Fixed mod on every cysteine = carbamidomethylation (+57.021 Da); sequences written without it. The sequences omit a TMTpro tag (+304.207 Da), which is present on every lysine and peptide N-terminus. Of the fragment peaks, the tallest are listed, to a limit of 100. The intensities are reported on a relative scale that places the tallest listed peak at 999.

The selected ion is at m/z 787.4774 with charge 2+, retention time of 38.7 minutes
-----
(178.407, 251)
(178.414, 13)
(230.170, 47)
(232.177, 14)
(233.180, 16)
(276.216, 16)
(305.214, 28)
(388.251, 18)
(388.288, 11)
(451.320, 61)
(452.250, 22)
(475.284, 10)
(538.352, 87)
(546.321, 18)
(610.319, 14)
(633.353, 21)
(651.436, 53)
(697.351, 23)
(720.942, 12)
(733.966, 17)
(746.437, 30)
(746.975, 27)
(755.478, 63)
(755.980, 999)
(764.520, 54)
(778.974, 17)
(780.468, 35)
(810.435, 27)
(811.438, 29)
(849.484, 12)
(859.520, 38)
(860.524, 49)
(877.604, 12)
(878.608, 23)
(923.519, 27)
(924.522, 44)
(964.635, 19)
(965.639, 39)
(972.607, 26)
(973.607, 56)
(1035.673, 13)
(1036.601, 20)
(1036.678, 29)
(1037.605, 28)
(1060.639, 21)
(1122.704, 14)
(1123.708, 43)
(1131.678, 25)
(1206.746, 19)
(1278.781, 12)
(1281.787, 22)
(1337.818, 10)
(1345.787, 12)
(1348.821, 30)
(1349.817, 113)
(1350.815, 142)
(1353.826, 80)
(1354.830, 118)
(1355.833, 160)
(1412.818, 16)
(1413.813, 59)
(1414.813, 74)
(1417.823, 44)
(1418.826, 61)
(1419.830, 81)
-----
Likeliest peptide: M[+15.9949]SASILLSK
Certainty: 90%
Cleavages seen: 8 of 8; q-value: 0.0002; From protein: Protein unc-45 homolog A (UNC45A, Q9H3U1); Residues: 369-377; Organism: Homo sapiens; Observed mass: 1572.940 Da; Order not shown by the fragments: none
Assigned peaks: whole tag = 305.214; y1 = 451.320; b1 = 452.250; b2-CH4SO = 475.284; y2 = 538.352; b3-CH4SO = 546.321; b3 = 610.319; b4-CH4SO = 633.353; y3 = 651.436; b4 = 697.351; b5-CH4SO = 746.437; precursor-CH4SO++ = 755.478; y4 = 764.520; b5 = 810.435; b6-CH4SO = 859.520; y5 = 877.604; b6 = 923.519; y6 = 964.635; b7-CH4SO = 972.607; y7 = 1035.673; b7 = 1036.601; y8 = 1122.704

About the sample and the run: Material from Homo sapiens was analysed. Enzymatic digestion was performed using trypsin. MS/MS on Orbitrap Fusion Lumos, fragmentation by HCD.